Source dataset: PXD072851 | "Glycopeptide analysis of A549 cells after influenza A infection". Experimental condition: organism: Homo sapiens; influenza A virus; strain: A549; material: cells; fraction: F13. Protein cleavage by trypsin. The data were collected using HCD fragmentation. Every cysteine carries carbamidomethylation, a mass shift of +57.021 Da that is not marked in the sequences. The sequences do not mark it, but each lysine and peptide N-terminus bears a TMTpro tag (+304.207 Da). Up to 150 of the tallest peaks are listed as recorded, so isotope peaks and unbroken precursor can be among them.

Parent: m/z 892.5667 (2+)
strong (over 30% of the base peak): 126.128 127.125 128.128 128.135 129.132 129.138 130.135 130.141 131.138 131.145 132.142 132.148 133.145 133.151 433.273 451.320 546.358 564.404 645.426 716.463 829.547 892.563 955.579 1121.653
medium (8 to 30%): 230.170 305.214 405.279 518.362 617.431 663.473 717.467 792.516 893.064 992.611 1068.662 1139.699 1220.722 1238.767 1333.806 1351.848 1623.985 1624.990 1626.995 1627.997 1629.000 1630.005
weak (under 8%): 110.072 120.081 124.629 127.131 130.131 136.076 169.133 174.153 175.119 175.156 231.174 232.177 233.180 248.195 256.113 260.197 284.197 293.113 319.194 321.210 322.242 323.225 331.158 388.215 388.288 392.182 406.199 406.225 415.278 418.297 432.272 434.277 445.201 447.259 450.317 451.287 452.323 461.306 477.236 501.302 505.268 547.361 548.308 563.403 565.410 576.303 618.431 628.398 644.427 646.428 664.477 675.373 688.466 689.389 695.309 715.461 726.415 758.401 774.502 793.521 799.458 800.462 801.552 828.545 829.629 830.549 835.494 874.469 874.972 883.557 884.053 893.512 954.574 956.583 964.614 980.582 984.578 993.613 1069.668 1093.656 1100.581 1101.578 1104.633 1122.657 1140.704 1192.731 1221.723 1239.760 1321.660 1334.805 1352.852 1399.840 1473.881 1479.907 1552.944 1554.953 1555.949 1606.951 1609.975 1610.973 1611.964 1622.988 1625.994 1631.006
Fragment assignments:
y1 +K	451.320
y2 +L	564.404
y3 +V	663.473
y4 +E	792.516
y5 +Y	955.579
y6 +I	1068.662
y7 +A	1139.699
y8 +V	1238.767
y9 +L	1351.848
b1 +Q	433.273
b2 +L	546.358
b3 +V	645.426
b4 +A	716.463
b5 +I	829.547
b6 +Y	992.611
b7 +E	1121.653
b8 +V	1220.722
b9 +L	1333.806
y4-H2O	774.502
b3-NH3	628.398
b7-NH3	1104.633
a1	405.279
a2	518.362
a3	617.431
a4	688.466
a5	801.552
a6	964.614
a7	1093.656
a8	1192.731
parent-H2O++	883.557
parent-NH3++	884.053
parent++	892.563
int LVA	284.197
int YE	293.113
int YEV	392.182
int IYE	406.199
int VAIY	447.259
int AIYE	477.236
int IYEV	505.268
imm Y	136.076
intact tag	305.214
tag reporter	126.128
tag reporter	127.125
tag reporter	127.131
tag reporter	128.128
tag reporter	128.135
tag reporter	129.132
tag reporter	129.138
tag reporter	130.131
tag reporter	130.135
tag reporter	130.141
tag reporter	131.138
tag reporter	131.145
tag reporter	132.142
tag reporter	132.148
tag reporter	133.145
tag reporter	133.151
b1 iso1	434.277
y1 iso1	452.323
b2 iso1	547.361
y2 iso1	565.410
a3 iso1	618.431
b3 iso1	646.428
y3 iso1	664.477
b4 iso1	717.467
y4 iso1	793.521
b5 iso1	830.549
parent++ iso1	893.064
y5 iso1	956.583
b6 iso1	993.613
y6 iso1	1069.668
b7 iso1	1122.657
y7 iso1	1140.704
b8 iso1	1221.723
y8 iso1	1239.760
b9 iso1	1334.805
y9 iso1	1352.852
Candidate peptides:
  QLVAIYEVLK | very strong
Modifications: only the fixed ones | Formula: C72[13C]14H144N14[15N]4O21 | Cleavages seen: 9 of 9 | Source protein: DnaJ homolog subfamily C member 1 (DNAJC1, Q96KC8) | Protein's organism: Homo sapiens | Observed mass: 1783.119 Da | Stretches of unproven order: none